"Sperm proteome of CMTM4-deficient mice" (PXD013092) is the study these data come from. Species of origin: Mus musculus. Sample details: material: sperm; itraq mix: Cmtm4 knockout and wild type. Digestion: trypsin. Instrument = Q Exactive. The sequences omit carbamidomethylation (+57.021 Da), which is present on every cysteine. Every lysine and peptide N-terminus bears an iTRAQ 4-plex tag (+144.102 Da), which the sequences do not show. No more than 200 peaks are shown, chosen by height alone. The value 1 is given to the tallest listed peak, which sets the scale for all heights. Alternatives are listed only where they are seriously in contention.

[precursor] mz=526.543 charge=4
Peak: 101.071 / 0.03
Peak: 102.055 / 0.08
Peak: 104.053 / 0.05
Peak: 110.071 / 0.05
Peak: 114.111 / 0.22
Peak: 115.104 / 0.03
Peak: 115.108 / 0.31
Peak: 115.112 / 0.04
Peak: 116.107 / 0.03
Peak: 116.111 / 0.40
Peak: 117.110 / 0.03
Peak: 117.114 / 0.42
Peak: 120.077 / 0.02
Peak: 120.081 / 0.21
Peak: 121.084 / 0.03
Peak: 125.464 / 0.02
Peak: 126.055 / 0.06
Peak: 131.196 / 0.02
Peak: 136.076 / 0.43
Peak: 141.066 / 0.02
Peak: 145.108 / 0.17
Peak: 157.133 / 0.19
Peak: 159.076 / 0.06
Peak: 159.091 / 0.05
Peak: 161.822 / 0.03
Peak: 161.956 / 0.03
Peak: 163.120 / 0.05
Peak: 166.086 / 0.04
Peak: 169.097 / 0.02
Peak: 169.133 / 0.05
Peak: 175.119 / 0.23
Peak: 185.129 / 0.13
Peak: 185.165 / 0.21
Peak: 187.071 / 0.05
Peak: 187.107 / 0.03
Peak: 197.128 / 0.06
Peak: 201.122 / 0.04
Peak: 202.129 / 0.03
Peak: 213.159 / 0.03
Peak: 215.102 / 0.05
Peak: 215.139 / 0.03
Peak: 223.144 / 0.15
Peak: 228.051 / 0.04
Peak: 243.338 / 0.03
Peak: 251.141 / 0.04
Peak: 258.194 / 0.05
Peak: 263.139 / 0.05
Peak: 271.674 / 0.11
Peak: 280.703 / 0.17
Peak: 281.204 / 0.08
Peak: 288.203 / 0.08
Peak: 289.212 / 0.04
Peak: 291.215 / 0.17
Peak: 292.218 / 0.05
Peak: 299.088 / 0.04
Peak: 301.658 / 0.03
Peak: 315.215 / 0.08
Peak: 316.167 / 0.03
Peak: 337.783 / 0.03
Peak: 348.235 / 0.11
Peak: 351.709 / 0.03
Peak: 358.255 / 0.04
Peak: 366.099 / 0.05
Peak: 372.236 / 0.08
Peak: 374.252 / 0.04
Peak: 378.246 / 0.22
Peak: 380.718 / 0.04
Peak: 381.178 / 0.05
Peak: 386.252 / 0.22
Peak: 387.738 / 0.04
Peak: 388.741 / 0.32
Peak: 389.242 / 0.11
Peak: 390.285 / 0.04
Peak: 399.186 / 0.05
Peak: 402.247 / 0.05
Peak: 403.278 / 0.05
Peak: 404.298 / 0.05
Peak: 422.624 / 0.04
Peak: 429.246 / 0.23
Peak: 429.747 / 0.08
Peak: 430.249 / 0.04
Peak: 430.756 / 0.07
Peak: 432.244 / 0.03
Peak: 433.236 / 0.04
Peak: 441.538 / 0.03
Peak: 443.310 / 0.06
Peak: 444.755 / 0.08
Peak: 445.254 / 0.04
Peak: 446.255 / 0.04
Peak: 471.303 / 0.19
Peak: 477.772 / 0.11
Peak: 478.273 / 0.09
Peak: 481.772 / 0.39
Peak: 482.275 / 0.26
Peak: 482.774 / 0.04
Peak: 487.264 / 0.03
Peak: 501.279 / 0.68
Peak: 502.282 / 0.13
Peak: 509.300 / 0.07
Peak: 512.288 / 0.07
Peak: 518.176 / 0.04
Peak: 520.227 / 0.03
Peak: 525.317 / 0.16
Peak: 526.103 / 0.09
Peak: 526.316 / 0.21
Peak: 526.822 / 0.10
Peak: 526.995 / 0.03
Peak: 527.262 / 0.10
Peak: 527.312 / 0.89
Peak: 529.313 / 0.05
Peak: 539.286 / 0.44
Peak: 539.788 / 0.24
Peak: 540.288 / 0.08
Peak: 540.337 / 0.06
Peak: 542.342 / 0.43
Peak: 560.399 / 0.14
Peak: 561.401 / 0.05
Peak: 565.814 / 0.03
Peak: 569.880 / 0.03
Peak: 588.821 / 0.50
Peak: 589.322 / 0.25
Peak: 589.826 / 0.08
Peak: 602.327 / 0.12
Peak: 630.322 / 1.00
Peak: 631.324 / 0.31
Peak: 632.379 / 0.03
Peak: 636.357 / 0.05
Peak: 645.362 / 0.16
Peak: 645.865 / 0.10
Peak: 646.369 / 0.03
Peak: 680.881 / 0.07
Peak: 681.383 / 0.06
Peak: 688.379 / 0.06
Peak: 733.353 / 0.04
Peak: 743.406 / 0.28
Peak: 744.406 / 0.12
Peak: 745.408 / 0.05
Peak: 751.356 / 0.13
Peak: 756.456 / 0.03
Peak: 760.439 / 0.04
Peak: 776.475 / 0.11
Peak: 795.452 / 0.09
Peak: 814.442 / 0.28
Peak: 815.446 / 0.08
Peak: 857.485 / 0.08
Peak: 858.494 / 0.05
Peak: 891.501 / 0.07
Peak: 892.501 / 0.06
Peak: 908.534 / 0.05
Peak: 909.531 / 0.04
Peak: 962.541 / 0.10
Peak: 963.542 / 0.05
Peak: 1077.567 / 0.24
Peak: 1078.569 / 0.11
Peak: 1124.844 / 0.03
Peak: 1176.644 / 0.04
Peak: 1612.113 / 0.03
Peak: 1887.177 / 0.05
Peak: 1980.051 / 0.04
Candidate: GLADELALVDADTN[Deamidated]KLR
ID confidence: secure
Lower-ranked matches: none found
Modified residues: deamidation on N14 | Formula: C85[13C]6H155N23[15N]2O31 | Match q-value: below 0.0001 | Order not shown by the fragments: T13-N14
Labelled peaks: 175.12 y1, 288.20 y2, 560.40 y3, 280.70 y3++, 776.48 y5, 388.74 y5++, 891.50 y6, 962.54 y7, 481.77 y7++, 1077.57 y8, 539.29 y8++, 1176.64 y9, 588.82 y9++, 645.36 y10++, 680.88 y11++, 202.13 b1, 315.22 b2, 386.25 b3, 501.28 b4, 630.32 b5, 743.41 b6, 814.44 b7, 636.36 y10-H2O++, 358.26 a3, 602.33 a5, 157.13 LA-CO internal, 159.08 AD-CO internal, 185.13 LA internal, 185.17 LV-CO internal, 187.07 AD internal, 187.11 VD-CO internal, 213.16 LV internal, 215.10 VD internal, 102.06 imm(E), 145.11 tag ion, 114.11 reporter, 115.10 reporter, 115.11 reporter, 115.11 reporter, 116.11 reporter, 116.11 reporter, 117.11 reporter, 117.11 reporter, 281.20 y3++ iso1, 389.24 y5++ iso1, 482.28 y7++ iso1, 482.77 y7++ iso2, 502.28 b4 iso1, 539.79 y8++ iso1, 540.29 y8++ iso2, 561.40 y3 iso1, 589.32 y9++ iso1, 589.83 y9++ iso2, 631.32 b5 iso1, 645.87 y10++ iso1, 646.37 y10++ iso2, 681.38 y11++ iso1, 744.41 b6 iso1, 745.41 b6 iso2, 815.45 b7 iso1, 892.50 y6 iso1, 963.54 y7 iso1, 1078.57 y8 iso1